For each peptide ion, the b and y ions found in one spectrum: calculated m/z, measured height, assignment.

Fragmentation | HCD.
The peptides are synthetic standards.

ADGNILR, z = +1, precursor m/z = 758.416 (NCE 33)
175.12/29.0 [y1] 187.07/3.0 [b2] 288.20/4.0 [y2] 358.14/16.0 [b4] 401.29/2.0 [y3]
471.22/13.0 [b5] 572.35/100.0 [y5] 584.30/3.0 [b6] 687.38/2.0 [y6]

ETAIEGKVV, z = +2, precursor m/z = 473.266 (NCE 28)
118.09/34.0 [y1] 217.15/11.0 [y2] 231.10/20.0 [b2] 302.13/21.0 [b3] 322.70/18.0 [y6^2]
345.25/9.0 [y3] 358.22/4.0 [y7^2] 402.27/62.0 [y4] 408.74/3.0 [y8^2] 531.31/100.0 [y5]
644.40/39.0 [y6] 715.43/42.0 [y7] 729.38/8.0 [b7] 828.45/14.0 [b8]

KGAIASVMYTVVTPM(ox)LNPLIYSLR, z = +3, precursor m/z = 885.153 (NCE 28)
175.12/15.4 [y1] 186.12/5.8 [b2] 288.20/3.8 [y2] 370.24/7.7 [b4] 375.24/17.3 [y3]
431.26/3.8 [y7^2] 441.28/7.7 [b5] 461.25/5.8 [b9^2] 511.77/17.3 [b10^2] 528.31/3.8 [b6]
538.30/40.4 [y4] 561.30/9.6 [b11^2] 610.84/9.6 [b12^2] 627.38/19.2 [b7] 651.38/11.5 [y5]
661.36/23.1 [b13^2] 666.87/100.0 [y11^2] 717.39/21.2 [y12^2] 758.42/26.9 [b8] 764.47/5.8 [y6]
783.41/3.8 [b15^2] 861.52/78.9 [y7] 921.49/15.4 [b9] 975.56/40.4 [y8] 1022.53/30.8 [b10]
1088.65/23.1 [y9] 1121.60/44.2 [b11] 1220.67/25.0 [b12] 1235.68/5.8 [y10] 1321.72/32.7 [b13]
1332.73/86.5 [y11] 1433.78/21.2 [y12] 1532.85/3.8 [y13]